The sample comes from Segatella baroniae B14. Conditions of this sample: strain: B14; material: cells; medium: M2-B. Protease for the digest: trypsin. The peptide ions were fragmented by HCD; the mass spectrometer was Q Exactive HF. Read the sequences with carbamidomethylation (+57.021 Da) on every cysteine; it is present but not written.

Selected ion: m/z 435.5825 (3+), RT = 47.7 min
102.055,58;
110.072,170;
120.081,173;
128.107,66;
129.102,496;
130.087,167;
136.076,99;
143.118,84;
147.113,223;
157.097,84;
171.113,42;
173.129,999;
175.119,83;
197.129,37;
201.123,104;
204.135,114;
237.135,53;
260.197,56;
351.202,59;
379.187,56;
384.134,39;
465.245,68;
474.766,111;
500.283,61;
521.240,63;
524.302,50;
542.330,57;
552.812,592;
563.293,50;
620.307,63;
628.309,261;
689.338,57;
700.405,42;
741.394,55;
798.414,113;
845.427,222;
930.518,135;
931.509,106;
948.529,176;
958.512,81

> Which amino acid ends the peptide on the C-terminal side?
K, lysine.

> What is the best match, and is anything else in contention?
SLGVSYRPANLK - 99%

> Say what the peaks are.
129.102 y1-H2O; 130.087 y1-NH3; 136.076 immonium Y; 143.118 internal-LG-CO; 147.113 y1; 157.097 internal-GV; 171.113 internal-LG; 173.129 a2; 201.123 b2; 260.197 y2; 474.766 y8 2+; 524.302 y9 2+; 542.330 y5; 552.812 y10 2+; 930.518 y8-H2O; 931.509 b9; 948.529 y8

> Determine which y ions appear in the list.
y1, y2, y5, y8, y9 and y10.

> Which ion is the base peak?
It is a2 at m/z 173.129: the first 2 residues (SL), charge 1+, minus CO.